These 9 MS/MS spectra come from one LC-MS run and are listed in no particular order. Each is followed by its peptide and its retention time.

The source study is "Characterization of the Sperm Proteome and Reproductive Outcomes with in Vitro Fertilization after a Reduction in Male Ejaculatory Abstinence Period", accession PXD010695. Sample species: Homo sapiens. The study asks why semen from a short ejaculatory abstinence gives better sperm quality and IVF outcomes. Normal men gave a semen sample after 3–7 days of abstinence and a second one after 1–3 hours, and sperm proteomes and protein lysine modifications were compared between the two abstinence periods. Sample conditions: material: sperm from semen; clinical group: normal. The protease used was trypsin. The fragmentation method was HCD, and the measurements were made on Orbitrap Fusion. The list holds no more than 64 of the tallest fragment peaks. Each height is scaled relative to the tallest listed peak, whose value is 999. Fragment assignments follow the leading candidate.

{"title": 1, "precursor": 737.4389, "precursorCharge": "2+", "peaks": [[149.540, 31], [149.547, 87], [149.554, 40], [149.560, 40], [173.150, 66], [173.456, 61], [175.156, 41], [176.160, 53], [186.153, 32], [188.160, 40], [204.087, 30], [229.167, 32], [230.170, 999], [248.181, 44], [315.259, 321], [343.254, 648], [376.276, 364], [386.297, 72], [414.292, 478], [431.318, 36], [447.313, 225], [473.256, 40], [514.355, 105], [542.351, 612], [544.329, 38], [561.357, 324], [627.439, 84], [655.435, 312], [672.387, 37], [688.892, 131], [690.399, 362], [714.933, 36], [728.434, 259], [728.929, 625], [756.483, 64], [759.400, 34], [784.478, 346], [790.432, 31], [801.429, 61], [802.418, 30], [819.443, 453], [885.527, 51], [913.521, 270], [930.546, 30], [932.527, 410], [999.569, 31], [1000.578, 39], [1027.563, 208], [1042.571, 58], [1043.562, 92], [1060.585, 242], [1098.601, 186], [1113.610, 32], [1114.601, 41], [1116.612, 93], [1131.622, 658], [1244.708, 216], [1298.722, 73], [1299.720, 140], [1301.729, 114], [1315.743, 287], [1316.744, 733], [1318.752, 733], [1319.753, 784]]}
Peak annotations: 376.276 y1 +K[TMT6plex], 447.313 y2 +A, 561.357 y3 +N, 690.399 y4 +E, 819.443 y5 +E, 932.527 y6 +L, 1060.585 y7 +Q, 1131.622 y8 +A, 343.254 b1 +[TMT6plex]-L, 414.292 b2 +A, 542.351 b3 +Q, 655.435 b4 +L, 784.478 b5 +E, 913.521 b6 +E, 1027.563 b7 +N, 1098.601 b8 +A, 544.329 y3-NH3, 672.387 y4-H2O, 801.429 y5-H2O, 802.418 y5-NH3, 1042.571 y7-H2O, 1043.562 y7-NH3, 1113.610 y8-H2O, 1114.601 y8-NH3, 315.259 a1, 386.297 a2, 514.355 a3, 627.439 a4, 756.483 a5, 885.527 a6, 999.569 a7, 728.434 prec-H2O²⁺, 728.929 prec-NH3²⁺, 230.170 tag ion, 1000.578 a7+i
Peptide call: [TMT6plex]-LAQLEENAK[TMT6plex]
P(correct): 99%
Eluted at 22.6 min

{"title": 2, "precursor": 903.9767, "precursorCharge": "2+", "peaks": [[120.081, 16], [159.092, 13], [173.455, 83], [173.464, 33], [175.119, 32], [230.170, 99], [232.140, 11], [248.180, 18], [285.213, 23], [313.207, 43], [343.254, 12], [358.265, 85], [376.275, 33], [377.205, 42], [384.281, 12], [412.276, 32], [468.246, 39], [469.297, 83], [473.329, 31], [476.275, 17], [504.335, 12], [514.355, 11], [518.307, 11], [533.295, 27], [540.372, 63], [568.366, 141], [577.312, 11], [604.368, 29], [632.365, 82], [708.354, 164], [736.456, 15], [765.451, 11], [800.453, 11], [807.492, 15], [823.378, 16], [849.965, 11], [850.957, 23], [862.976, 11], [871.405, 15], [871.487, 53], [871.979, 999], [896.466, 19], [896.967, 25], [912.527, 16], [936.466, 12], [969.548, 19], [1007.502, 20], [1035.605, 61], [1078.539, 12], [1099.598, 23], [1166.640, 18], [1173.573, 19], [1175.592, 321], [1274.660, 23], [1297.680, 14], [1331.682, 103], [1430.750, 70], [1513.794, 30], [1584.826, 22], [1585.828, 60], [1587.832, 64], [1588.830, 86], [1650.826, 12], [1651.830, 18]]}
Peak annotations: 175.119 y1 +R, 232.140 y2 +G, 577.312 y5 +MLT, 708.354 y6 +M, 823.378 y7 +D, 936.466 y8 +L, 1007.502 y9 +A, 1078.539 y10 +A, 1175.592 y11 +P, 1274.660 y12 +V, 1331.682 y13 +G, 1430.750 y14 +V, 377.205 b1 +[TMT6plex]-M[Oxidation], 476.275 b2 +V, 533.295 b3 +G, 632.365 b4 +V, 800.453 b6 +PA, 871.487 b7 +A, 1099.598 b9 +LD, 412.276 b2-CH4SO, 469.297 b3-CH4SO, 568.366 b4-CH4SO, 736.456 b6-CH4SO, 807.492 b7-CH4SO, 1035.605 b9-CH4SO, 1166.640 b10-CH4SO, 1297.680 b11-CH4SO, 604.368 a4, 871.979 prec-CH4SO²⁺, 468.246 int. PAALD, 230.170 tag ion
Peptide call: [TMT6plex]-M[Oxidation]VGVPAALDMMLTGR
P(correct): 99%
Eluted at 34.8 min

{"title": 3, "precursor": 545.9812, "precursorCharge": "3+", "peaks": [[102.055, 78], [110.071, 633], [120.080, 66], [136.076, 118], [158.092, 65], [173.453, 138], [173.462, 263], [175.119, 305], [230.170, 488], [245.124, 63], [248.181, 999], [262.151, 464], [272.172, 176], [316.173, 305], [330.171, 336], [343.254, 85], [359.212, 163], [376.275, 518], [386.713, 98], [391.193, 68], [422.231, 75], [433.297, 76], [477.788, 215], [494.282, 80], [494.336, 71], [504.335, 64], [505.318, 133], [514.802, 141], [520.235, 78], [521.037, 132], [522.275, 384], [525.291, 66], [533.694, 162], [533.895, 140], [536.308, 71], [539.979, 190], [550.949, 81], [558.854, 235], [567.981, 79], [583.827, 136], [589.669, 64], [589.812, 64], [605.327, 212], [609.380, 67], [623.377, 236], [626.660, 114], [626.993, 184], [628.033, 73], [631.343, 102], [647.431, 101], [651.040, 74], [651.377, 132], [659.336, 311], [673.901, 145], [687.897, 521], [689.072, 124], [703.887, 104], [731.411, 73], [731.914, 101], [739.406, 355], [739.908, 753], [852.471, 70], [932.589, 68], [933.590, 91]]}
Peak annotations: 175.119 y1 +R, 262.151 y2 +S, 391.193 y3 +E, 520.235 y4 +E, 343.254 b1 +[TMT6plex]-L, 494.336 b5²⁺, 558.854 b6²⁺ +E, 623.377 b7²⁺ +E, 687.897 b8²⁺ +E, 731.411 b9²⁺ +S, 158.092 y1-NH3, 245.124 y2-NH3, 539.979 prec-H2O³⁺, 102.055 immonium E, 230.170 tag ion, 731.914 b9²⁺+i
Peptide call: [TMT6plex]-LK[TMT6plex]SSLEEESR
P(correct): 99%
Eluted at 18.3 min

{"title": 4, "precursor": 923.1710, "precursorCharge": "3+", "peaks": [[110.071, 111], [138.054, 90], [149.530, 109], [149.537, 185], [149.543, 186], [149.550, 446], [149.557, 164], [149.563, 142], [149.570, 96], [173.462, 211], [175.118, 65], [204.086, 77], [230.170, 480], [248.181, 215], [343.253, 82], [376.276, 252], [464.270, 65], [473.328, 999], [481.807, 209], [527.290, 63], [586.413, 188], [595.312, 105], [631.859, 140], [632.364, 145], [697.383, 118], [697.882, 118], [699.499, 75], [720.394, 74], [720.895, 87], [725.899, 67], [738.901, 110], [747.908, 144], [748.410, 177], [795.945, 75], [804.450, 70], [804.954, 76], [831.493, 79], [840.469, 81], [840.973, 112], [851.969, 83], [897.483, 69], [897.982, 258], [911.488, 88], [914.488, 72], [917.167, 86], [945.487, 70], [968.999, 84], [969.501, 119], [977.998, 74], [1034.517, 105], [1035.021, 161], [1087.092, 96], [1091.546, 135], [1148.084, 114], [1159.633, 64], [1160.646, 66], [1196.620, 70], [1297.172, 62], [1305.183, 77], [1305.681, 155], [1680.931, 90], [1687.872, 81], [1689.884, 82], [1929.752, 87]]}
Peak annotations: 376.276 y1 +K[TMT6plex], 473.328 y2 +P, 586.413 y3 +L, 831.493 y5 +MN, 1087.092 y16²⁺, 464.270 b2 +[TMT6plex]-FS, 595.312 b3 +M, 720.394 b9²⁺, 911.488 b13²⁺, 968.999 b14²⁺ +D, 1034.517 b15²⁺ +M, 1091.546 b16²⁺ +N, 1148.084 b17²⁺ +L, 1196.620 b18²⁺ +P, 917.167 prec-H2O³⁺, 230.170 tag ion, 720.895 b9²⁺+i, 969.501 b14²⁺+i, 1035.021 b15²⁺+i
Peptide call: [TMT6plex]-FSMPGFK[TMT6plex]GEGPEVDMNLPK[TMT6plex]
P(correct): 90%
Eluted at 31.1 min

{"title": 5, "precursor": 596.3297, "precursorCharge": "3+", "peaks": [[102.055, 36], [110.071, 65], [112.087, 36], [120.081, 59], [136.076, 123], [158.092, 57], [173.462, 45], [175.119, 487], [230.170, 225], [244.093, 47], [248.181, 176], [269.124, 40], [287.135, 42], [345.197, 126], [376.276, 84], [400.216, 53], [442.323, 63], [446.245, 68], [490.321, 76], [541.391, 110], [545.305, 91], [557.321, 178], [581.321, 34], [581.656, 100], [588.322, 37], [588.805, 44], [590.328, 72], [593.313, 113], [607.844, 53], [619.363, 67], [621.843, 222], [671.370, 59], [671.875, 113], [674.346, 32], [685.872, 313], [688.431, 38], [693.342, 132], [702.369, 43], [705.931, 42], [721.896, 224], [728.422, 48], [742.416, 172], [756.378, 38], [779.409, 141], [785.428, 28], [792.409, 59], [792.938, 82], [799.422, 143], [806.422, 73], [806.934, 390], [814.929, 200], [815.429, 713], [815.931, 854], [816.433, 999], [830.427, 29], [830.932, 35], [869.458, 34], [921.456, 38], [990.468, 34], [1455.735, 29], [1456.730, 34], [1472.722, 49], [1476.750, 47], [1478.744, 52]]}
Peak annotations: 175.119 y1 +R, 545.305 y4 +QLE, 674.346 y5 +E, 671.370 y8²⁺ +FYK[TMT6plex], 721.896 y9²⁺ +T, 345.197 b1 +[TMT6plex]-D, 446.245 b2 +T, 593.313 b3 +F, 756.378 b4 +Y, 557.321 b5²⁺ +K[TMT6plex], 621.843 b6²⁺ +E, 685.872 b7²⁺ +Q, 742.416 b8²⁺ +L, 806.934 b9²⁺ +E, 158.092 y1-NH3, 287.135 y2-NH3, 400.216 y3-NH3, 590.328 prec-H2O³⁺, 102.055 immonium E, 112.087 immonium R-NH3, 120.081 immonium F, 136.076 immonium Y, 230.170 tag ion
Peptide call: [TMT6plex]-DTFYK[TMT6plex]EQLER
P(correct): 99%
Eluted at 20.4 min

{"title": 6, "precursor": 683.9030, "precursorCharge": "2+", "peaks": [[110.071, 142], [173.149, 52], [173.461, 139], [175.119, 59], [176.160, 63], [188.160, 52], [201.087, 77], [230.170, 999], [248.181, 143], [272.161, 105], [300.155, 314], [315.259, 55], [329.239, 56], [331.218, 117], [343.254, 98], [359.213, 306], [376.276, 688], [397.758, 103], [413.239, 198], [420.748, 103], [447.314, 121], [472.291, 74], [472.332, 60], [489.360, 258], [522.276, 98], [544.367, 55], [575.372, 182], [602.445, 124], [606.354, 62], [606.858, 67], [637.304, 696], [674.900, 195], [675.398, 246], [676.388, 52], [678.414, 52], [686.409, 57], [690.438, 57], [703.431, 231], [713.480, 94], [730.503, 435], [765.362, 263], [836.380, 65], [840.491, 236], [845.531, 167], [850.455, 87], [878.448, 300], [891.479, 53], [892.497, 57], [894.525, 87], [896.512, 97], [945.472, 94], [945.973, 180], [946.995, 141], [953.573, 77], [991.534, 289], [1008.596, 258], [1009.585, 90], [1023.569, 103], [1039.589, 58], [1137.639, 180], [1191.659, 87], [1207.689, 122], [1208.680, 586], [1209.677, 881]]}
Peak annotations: 376.276 y1 +K[TMT6plex], 489.360 y2 +L, 602.445 y3 +L, 730.503 y4 +Q, 845.531 y5 +D, 1008.596 y6 +Y, 359.213 b1 +[TMT6plex]-E, 522.276 b2 +Y, 637.304 b3 +D, 765.362 b4 +Q, 878.448 b5 +L, 991.534 b6 +L, 472.332 y2-NH3, 713.480 y4-NH3, 331.218 a1, 850.455 a5, 674.900 prec-H2O²⁺, 230.170 tag ion, 675.398 prec-H2O²⁺+i
Peptide call: [TMT6plex]-EYDQLLK[TMT6plex]
P(correct): 99%
Looks chimeric with: [TMT6plex]-IEGFTNVK[TMT6plex] [z=2] - 676.388 b4, 690.438 y4, 891.479 b6, 894.525 y6, 1023.569 y7
Eluted at 24.5 min

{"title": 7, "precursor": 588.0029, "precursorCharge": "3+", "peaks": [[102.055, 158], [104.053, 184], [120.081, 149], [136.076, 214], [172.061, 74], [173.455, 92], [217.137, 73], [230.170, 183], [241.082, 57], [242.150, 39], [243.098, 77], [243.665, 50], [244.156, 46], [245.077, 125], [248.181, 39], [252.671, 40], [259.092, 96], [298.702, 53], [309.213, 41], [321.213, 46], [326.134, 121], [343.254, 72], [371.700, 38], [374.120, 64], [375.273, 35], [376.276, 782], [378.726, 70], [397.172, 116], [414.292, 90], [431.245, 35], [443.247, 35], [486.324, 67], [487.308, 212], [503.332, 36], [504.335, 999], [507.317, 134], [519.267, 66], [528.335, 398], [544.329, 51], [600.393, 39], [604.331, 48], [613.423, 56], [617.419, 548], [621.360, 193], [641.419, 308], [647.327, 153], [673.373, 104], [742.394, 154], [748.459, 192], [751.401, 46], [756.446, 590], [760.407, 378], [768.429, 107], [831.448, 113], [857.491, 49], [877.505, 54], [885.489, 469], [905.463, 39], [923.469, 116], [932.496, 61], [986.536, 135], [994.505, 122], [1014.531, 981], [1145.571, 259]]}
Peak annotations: 376.276 y1 +K[TMT6plex], 504.335 y2 +Q, 252.671 y2²⁺, 617.419 y3 +L, 309.213 y3²⁺, 748.459 y4 +M, 877.505 y5 +E, 343.254 b1 +[TMT6plex]-L, 414.292 b2 +A, 528.335 b3 +N, 641.419 b4 +I, 756.446 b5 +D, 885.489 b6 +E, 1014.531 b7 +E, 1145.571 b8 +M, 486.324 y2-H2O, 487.308 y2-NH3, 244.156 y2-NH3²⁺, 600.393 y3-NH3, 613.423 a4, 857.491 a6, 986.536 a7, 241.082 int. EE-H2O, 242.150 int. LQ, 245.077 int. DE, 259.092 int. EE, 374.120 int. DEE, 102.055 immonium E, 104.053 immonium M, 230.170 tag ion
Peptide call: [TMT6plex]-LANIDEEMLQK[TMT6plex]
P(correct): 90%
Looks chimeric with: [TMT6plex]-NSLESYAFNMK[TMT6plex] [z=3] - 431.245 b2, 507.317 y2, 544.329 b3, 621.360 y3, 673.373 b4, 760.407 b5, 768.429 y4, 923.469 b6, 994.505 b7
Eluted at 28.7 min

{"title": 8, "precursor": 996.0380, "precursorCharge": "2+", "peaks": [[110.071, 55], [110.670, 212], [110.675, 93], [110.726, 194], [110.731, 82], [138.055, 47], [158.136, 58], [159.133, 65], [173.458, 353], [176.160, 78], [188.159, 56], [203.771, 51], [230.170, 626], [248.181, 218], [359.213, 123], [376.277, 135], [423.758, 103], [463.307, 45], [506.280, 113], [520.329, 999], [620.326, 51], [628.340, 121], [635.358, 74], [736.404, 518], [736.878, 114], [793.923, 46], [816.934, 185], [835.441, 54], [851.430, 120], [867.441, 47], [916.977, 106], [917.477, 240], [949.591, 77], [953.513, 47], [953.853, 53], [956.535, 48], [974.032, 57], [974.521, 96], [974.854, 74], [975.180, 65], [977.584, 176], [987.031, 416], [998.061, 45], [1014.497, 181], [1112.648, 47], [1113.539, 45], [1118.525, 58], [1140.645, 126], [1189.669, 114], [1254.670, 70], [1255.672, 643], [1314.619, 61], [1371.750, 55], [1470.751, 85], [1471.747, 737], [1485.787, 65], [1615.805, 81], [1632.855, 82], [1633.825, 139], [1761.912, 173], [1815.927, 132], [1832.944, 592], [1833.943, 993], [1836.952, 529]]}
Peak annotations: 376.277 y1 +K[TMT6plex], 463.307 y2 +S, 520.329 y3 +G, 635.358 y4 +D, 736.404 y5 +T, 851.430 y6 +D, 1014.497 y7 +Y, 1371.750 y8 +K[TMT6plex], 1485.787 y9 +N, 1632.855 y10 +F, 816.934 y10²⁺, 359.213 b1 +[TMT6plex]-E, 506.280 b2 +F, 620.326 b3 +N, 977.584 b4 +K[TMT6plex], 1140.645 b5 +Y, 1255.672 b6 +D, 628.340 b6²⁺, 1471.747 b8 +TD, 1615.805 b10 +GS, 949.591 a4, 1112.648 a5, 987.031 prec-H2O²⁺, 230.170 tag ion
Peptide call: [TMT6plex]-EFNK[TMT6plex]YDTDGSK[TMT6plex]
P(correct): 99%
Eluted at 18.6 min

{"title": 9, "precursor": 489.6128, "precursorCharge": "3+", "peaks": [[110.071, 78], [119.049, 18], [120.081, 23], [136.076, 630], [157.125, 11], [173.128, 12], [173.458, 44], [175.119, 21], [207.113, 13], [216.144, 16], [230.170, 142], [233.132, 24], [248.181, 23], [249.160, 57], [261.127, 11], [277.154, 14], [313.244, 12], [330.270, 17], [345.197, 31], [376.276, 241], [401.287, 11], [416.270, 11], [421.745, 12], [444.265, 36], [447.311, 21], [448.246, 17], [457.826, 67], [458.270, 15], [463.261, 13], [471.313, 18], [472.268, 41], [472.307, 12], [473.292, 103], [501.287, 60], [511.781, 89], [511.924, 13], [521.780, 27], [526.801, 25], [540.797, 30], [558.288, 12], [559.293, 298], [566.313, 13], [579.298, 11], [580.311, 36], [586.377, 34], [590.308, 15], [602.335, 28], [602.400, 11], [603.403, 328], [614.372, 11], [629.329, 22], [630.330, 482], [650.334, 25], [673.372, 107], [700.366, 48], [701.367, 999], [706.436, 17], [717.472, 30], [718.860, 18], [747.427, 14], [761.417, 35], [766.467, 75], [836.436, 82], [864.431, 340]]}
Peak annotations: 376.276 y1 +K[TMT6plex], 603.403 y3 +LN, 766.467 y4 +Y, 345.197 b1 +[TMT6plex]-D, 444.265 b2 +V, 559.293 b3 +D, 630.330 b4 +A, 701.367 b5 +A, 864.431 b6 +Y, 472.307 y2-H2O, 473.292 y2-NH3, 586.377 y3-NH3, 416.270 a2, 602.335 a4, 673.372 a5, 836.436 a6, 249.160 int. YL-CO, 277.154 int. YL, 136.076 immonium Y, 230.170 tag ion
Peptide call: [TMT6plex]-DVDAAYLNK[TMT6plex]
P(correct): 99%
Eluted at 22.0 min